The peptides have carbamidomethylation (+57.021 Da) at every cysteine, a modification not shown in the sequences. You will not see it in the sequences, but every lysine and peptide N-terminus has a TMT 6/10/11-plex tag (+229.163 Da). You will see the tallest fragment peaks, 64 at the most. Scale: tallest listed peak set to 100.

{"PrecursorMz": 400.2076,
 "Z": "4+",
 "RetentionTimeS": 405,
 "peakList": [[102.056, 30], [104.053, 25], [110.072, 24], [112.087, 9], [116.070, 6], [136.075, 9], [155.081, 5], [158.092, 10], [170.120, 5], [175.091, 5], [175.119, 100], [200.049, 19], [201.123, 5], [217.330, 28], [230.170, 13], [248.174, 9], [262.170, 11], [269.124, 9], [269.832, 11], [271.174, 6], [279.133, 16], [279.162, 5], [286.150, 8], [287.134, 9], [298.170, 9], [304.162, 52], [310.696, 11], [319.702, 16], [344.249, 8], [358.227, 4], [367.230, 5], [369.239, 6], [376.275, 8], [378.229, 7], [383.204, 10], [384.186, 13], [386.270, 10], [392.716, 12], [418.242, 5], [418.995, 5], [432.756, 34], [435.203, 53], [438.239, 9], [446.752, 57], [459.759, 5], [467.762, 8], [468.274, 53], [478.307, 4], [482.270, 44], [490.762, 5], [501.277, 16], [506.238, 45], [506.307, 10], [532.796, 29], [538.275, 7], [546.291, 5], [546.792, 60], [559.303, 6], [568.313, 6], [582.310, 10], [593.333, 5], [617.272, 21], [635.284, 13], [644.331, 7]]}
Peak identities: 175.119 -> y1 +R | 304.162 -> y2 +E | 435.203 -> y3 +M | 506.238 -> y4 +A | 635.284 -> y5 +E | 367.230 -> b1 +H | 418.242 -> b5^2 | 279.162 -> b5^3 | 446.752 -> b6^2 +G | 298.170 -> b6^3 | 482.270 -> b7^2 +A | 546.792 -> b8^2 +E | 582.310 -> b9^2 +A | 158.092 -> y1-17 | 286.150 -> y2-18 | 287.134 -> y2-17 | 617.272 -> y5-18 | 593.333 -> b3-17 | 438.239 -> b6-17^2 | 538.275 -> b8-17^2 | 102.056 -> Imm-E | 104.053 -> Imm-M | 110.072 -> Imm-H | 112.087 -> Imm-R-17 | 230.170 -> tag ion
Likeliest peptide: HSRPQGAEAMER
Reliability: very high, 99%
Also possible: -
Modified residues: only the fixed ones
Bonds covered: 8 of 11
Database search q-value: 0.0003
From protein: DNA-directed RNA polymerase I subunit RPA1 (Polr1a, O54889)
Residues: 1485-1496
Species: Rattus norvegicus
Precursor neutral mass: 1596.801 Da
Residues the ladder does not order: S2-Q5

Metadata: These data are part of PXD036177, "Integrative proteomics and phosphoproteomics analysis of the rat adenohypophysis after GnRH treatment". The sample was obtained from Rattus norvegicus. The sample: material: adenohypophysis; multiplexed conditions: negative control and GnRH (gonadorelin) treated. Proteins were digested with trypsin. How were the spectra acquired? On Q Exactive HF, using HCD.